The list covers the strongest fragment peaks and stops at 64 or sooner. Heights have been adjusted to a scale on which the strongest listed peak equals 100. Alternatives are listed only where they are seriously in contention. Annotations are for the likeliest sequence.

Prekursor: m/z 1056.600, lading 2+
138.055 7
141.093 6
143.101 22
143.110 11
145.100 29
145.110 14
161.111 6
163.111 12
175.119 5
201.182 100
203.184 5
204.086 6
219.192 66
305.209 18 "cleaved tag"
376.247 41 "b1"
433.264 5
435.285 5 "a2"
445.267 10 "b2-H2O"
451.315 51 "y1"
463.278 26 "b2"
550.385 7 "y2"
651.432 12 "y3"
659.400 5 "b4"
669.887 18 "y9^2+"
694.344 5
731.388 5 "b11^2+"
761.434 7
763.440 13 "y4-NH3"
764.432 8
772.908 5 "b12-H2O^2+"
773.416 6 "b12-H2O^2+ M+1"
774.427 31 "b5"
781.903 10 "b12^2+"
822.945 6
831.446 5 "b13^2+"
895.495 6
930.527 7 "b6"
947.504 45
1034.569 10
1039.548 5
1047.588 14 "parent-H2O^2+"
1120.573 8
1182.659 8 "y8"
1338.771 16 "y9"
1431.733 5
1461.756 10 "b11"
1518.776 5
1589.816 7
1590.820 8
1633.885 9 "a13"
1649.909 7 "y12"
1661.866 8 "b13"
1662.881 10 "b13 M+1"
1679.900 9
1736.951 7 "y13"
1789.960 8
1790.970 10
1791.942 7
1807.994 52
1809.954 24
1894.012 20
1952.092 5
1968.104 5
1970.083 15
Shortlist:
1) [+304.2054]-ASPVDRPSAFETVK[+304.2054] 99%
Mods: an iTRAQ 8-plex tag on the N-terminus and an iTRAQ 8-plex tag on K14
Formula: C80[13C]14H154N24[15N]2O28
Theoretical neutral mass: 2111.1836 Da
Matched intensity: 39%
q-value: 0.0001
Specificity: one end was not made by the enzyme
Residues the ladder does not order: P3-V4, P7-E11

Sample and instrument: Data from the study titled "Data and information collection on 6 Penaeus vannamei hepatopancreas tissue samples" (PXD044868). This one is from Penaeus vannamei. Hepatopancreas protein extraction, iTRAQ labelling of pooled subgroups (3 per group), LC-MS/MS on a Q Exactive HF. Sample details: material: hepatopancreas; treatment: white spot syndrome virus infection; time: 12 h post infection. The proteins were cleaved with trypsin. Note that the instrument was Q Exactive HF.